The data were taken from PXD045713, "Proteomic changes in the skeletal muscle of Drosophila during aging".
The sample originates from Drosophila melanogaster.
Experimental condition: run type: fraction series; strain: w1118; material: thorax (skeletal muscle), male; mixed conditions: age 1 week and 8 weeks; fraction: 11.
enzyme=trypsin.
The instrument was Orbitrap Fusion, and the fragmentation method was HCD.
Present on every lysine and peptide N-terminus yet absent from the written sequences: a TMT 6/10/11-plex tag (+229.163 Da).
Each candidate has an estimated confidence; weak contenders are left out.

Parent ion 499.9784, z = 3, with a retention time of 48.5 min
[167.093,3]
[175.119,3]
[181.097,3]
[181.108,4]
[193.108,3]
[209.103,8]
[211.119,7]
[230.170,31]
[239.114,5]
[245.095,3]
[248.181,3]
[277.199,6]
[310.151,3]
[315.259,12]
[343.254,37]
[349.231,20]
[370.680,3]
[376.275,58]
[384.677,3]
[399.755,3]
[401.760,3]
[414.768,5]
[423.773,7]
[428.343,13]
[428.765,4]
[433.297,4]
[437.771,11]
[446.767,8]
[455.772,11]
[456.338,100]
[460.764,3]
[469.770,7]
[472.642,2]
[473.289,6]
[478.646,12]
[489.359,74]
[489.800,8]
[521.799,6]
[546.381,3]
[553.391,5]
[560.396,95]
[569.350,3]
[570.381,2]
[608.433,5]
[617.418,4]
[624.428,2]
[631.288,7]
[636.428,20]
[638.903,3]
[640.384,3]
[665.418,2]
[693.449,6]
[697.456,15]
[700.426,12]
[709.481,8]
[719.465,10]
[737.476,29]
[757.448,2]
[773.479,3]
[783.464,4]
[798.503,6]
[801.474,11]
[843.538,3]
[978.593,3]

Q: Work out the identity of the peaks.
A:
- internal HA-CO, 181.11
- internal HA, 209.10
- internal TH-CO, 211.12
- tag ion, 230.17
- internal TH, 239.11
- internal PM(ox), 245.10
- internal THA, 310.15
- a1, 315.26
- b1, 343.25
- y4^2+, 349.23
- y1, 376.28
- y5^2+, 399.76
- a2, 428.34
- b2, 456.34
- b6-H2O^2+, 460.76
- b6^2+, 469.77
- parent-CH4SO^3+, 478.65
- y2, 489.36
- y7-CH4SO^2+, 489.80
- y7^2+, 521.80
- b3, 553.39
- y3, 560.40
- b4-CH4SO, 636.43
- y4, 697.46
- b4, 700.43
- b5-CH4SO, 737.48
- a5, 773.48
- b5-H2O, 783.46
- y5, 798.50
- b5, 801.47
- y7-CH4SO, 978.59

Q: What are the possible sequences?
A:
- LIPM(ox)THAIK [near certain]